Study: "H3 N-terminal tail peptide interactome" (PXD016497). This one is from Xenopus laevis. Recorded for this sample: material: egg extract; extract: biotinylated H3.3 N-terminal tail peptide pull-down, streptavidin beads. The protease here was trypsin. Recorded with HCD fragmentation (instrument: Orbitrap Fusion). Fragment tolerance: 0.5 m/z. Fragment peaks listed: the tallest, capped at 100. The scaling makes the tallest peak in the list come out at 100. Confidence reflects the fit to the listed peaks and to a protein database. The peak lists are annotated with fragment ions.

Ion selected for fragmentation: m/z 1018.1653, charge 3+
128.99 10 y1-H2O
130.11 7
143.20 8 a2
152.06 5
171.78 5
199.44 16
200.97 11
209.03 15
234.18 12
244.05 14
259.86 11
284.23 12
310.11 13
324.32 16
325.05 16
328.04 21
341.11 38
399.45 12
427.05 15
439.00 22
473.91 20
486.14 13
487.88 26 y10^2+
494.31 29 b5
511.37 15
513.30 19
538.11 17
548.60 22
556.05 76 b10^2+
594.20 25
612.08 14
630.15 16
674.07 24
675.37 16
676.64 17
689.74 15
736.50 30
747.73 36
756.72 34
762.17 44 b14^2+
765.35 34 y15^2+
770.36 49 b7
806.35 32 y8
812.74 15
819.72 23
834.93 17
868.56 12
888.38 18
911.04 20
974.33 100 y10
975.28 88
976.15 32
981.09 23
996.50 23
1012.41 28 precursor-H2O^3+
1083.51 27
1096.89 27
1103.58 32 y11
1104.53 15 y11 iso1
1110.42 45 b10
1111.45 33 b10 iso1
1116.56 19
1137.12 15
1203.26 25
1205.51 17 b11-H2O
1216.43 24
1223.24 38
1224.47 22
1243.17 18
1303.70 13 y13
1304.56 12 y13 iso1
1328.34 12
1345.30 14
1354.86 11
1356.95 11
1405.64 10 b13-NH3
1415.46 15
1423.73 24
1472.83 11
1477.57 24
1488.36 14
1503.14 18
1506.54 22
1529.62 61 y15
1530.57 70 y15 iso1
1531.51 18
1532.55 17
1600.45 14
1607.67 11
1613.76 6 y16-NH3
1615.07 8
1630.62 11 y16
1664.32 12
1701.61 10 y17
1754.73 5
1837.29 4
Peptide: AVSHVEFPQDIQATPETVEPAAAATESEK
Conf.: 90%
PTMs: none
Theoretical neutral mass: 3051.4673 Da
Intensity explained: 37%
Bond coverage: 10 of 28
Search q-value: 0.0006
Source protein: Microtubule-associated protein (XELAEV_18032736mg, A0A974HDC1)
Position in protein: 687-715
Protein's organism: Xenopus laevis
Stretches of unproven order: A1-V5, E6-F7, P8-D10, I11-Q12, P15-E16, T17-V18, P20-A21, A22-K29